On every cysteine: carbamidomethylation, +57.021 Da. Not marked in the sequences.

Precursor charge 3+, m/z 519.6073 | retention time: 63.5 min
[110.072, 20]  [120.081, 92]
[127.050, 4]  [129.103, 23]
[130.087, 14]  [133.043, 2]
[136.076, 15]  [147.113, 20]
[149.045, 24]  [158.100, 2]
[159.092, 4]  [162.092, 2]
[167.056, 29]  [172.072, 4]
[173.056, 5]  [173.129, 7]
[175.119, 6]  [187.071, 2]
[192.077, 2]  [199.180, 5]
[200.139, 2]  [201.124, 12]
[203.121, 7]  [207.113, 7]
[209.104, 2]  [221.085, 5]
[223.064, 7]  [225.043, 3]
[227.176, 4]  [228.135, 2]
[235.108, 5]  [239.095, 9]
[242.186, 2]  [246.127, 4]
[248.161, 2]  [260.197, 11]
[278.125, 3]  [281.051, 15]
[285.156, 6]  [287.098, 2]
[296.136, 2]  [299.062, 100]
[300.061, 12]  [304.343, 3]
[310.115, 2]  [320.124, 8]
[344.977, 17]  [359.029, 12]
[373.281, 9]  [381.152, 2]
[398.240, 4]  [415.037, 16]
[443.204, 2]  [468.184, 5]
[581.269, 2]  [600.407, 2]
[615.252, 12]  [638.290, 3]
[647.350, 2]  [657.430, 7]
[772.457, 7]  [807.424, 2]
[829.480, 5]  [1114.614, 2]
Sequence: FSAHGDLGDGNILLK, probability 0.99
Modifications: none
Elemental formula: C69H109N19O22
Mass error: +0.4 ppm
Share of listed intensity explained: 41%
Backbone bonds with an ion: 10 of 14
Measured neutral mass: 1555.800 Da
Order not shown by the fragments: F1-S2, A3-H4, G5-D6, N11-I12
Peaks accounted for: 147.11 [y1], 260.20 [y2], 373.28 [y3], 600.41 [y5], 657.43 [y6], 772.46 [y7], 829.48 [y8], 1114.61 [y11], 235.11 [b2], 443.20 [b4], 615.25 [b6], 129.10 [y1-H2O], 130.09 [y1-NH3], 242.19 [y2-H2O], 207.11 [a2], 278.13 [internal SAH-H2O], 285.16 [internal GNI], 287.10 [internal DGN], 296.14 [internal SAH], 310.12 [internal HGD], 381.15 [internal AHGD], 398.24 [internal GNIL], 110.07 [immonium H], 120.08 [immonium F]

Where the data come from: The proteins were cleaved with trypsin. Acquisition instrument: Q Exactive.